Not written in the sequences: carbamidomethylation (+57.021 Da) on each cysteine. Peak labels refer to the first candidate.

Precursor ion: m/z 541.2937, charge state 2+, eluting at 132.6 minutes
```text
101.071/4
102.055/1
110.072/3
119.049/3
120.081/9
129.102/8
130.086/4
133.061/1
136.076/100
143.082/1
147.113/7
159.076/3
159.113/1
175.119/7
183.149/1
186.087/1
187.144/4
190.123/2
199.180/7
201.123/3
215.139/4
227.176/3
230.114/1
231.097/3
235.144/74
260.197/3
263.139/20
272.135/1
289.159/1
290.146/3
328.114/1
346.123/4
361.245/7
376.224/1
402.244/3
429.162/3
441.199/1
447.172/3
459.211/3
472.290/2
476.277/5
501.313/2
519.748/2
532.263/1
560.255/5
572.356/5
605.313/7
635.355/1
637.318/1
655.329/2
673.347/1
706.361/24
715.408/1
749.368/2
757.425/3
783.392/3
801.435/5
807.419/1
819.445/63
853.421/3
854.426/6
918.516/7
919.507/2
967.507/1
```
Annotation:
102.06: Imm-E
129.10: y1-H2O
130.09: y1-NH3
136.08: Imm-Y
147.11: y1
187.14: int(LT-CO)
215.14: int(LT)
231.10: int(TE)
235.14: a2
260.20: y2
263.14: b2
328.11: int(TED-H2O)
346.12: int(TED)
361.25: y3
376.22: b3
447.17: int(TEDT)
459.21: int(LTED)
605.31: y5
706.36: y6
801.44: y7-H2O
819.45: y7
918.52: y8
Proposed peptide: YVLTEDTLK 99%
PTMs: none | Molecular formula: C49H80N10O17 | Theoretical neutral mass: 1080.5703 Da | Precursor mass error: +2.4 ppm | Share of listed intensity explained: 75% | Bonds covered: 7 of 8 | Protein match: Collagen alpha-3(VI) chain (COL6A3, P12111) | Protein's organism: Homo sapiens | Observed mass: 1080.573 Da

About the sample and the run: The sample was sourced from Homo sapiens. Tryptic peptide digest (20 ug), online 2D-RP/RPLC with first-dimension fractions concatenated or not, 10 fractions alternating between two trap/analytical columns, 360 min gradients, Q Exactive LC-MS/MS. Conditions of this sample: fraction: 03. Acquired with HCD fragmentation.